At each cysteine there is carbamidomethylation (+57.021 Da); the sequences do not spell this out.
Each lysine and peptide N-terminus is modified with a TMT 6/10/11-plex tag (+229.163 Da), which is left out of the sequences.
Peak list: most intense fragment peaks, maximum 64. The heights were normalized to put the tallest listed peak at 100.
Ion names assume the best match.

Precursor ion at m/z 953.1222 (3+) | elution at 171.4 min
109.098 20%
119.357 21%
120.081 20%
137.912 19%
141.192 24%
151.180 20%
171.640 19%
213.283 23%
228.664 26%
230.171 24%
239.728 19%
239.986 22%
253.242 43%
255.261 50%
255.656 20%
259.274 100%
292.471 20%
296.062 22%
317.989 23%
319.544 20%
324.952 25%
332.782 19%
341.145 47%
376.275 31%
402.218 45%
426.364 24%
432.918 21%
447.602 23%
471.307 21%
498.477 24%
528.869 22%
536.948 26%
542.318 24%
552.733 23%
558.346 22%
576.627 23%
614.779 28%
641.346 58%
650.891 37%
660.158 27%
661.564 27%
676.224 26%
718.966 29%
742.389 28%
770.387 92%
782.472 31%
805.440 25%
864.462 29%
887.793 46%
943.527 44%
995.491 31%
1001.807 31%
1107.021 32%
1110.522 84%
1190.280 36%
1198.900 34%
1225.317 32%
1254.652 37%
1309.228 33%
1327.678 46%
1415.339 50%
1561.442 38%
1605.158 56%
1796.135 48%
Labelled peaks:
- 120.081: imm F
- 230.171: cleaved tag
- 341.145: internal PGAD
- 376.275: y1
- 402.218: b2
- 641.346: b5
- 742.389: a6
- 770.387: b6
- 805.440: y4
- 995.491: b9
- 1110.522: b10
- 1327.678: y8
Assignment: GDPAAEPGADPYCFVEFYEHK
Confidence in the match: 0.90
PTMs: only the fixed ones | Chemical formula: C125[13C]8H187N27[15N]2O39S | Precursor mass error: -0.8 ppm | Backbone bonds with an ion: 8 of 20 | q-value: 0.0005 | Protein: Nucleolysin TIA-1/TIAR (MGAL_10B070940, A0A8B6E3L4) | Taxon: Mytilus galloprovincialis | Order not shown by the fragments: G1-D2, P3-A5, P7-A9, P11-C13, F14-F17, Y18-H20

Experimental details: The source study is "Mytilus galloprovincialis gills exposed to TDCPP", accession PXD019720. Sample species: Mytilus galloprovincialis. Experimental condition: run type: fraction series; material: gills; mixed conditions: control, solvent control (acetone) and TDCPP 10 µg/L at 7 and 28 days; extract: high pH reversed-phase peptide fraction; fraction: fraction 3. Digestion: trypsin. Spectra from LTQ Orbitrap Elite.